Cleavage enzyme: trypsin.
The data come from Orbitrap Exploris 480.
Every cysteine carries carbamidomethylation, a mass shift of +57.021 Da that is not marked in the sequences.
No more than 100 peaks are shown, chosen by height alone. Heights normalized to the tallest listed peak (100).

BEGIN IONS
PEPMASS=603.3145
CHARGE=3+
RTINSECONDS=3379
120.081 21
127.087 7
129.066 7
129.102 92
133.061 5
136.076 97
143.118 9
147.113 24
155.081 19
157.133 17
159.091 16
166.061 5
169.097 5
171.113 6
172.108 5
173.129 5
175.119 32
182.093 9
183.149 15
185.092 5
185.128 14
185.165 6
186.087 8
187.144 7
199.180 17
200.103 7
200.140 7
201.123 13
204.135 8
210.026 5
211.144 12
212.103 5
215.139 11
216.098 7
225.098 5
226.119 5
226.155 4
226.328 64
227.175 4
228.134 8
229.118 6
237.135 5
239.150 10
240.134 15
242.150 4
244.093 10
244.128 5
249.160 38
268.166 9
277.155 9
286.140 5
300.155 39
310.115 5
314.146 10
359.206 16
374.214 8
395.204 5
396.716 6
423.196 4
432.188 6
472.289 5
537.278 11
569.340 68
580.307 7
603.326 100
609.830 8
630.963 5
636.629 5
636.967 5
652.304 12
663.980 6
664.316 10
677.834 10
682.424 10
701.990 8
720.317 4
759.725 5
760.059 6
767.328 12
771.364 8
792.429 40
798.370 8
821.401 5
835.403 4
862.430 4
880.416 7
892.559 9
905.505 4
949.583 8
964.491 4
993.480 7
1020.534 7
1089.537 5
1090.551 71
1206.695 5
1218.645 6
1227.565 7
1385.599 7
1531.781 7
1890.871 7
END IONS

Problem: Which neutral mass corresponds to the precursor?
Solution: The calculation (m/z − 1.00728) × 3 returns 1806.922 Da.

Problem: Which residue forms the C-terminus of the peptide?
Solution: Arginine (R)

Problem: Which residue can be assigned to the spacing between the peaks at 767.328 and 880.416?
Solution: Gap 113.088: leucine or isoleucine (L/I), residue mass 113.084.

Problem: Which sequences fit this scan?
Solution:
* YLNAQKPLLDDSQFR (0.99)

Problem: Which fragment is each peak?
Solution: 120.081: imm. F, 136.076: imm. Y, 175.119: y1, 249.160: a2, 277.155: b2, 314.146: NAQ internal, 537.278: y4, 609.830: y10 2+, 652.304: y5, 767.328: y6, 880.416: y7, 1090.551: y9, 1218.645: y10, 1531.781: y13
Looks chimeric with: LADLPGNYITK, charge 2, m/z 602.83; its peaks: 147.113: y1, 185.128: b2, 300.155: b3, 792.429: y7, 905.505: y8, 1020.534: y9